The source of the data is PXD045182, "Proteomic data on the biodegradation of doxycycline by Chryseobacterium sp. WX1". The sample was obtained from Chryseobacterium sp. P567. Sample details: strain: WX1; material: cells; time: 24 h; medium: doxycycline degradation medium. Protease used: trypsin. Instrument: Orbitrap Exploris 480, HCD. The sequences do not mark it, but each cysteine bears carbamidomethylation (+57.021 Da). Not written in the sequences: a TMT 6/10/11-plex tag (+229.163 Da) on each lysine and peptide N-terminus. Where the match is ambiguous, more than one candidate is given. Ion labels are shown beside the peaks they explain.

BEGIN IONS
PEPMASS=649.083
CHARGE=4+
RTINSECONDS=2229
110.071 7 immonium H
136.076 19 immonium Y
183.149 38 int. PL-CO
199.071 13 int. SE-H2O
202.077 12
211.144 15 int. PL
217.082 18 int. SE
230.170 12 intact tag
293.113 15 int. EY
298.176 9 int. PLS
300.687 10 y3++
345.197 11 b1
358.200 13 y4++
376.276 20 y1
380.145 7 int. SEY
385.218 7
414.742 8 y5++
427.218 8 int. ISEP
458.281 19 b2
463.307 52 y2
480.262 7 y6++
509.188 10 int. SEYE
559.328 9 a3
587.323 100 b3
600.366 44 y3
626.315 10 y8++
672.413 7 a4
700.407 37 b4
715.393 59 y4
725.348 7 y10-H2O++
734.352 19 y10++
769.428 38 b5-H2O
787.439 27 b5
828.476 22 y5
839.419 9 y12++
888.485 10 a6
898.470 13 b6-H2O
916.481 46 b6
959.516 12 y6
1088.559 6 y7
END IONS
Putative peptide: DLEISEPLSEYEMLN(deam)HSK
Probability correct: 99%
Modifications: deamidation on N15 | Chemical formula: C108[13C]8H183N23[15N]2O39S | Calculated monoisotopic mass: 2592.3035 Da | Share of listed intensity explained: 98% | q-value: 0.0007 | Measured neutral mass: 2592.303 Da | Order not shown by the fragments: P7-L8, S9-E10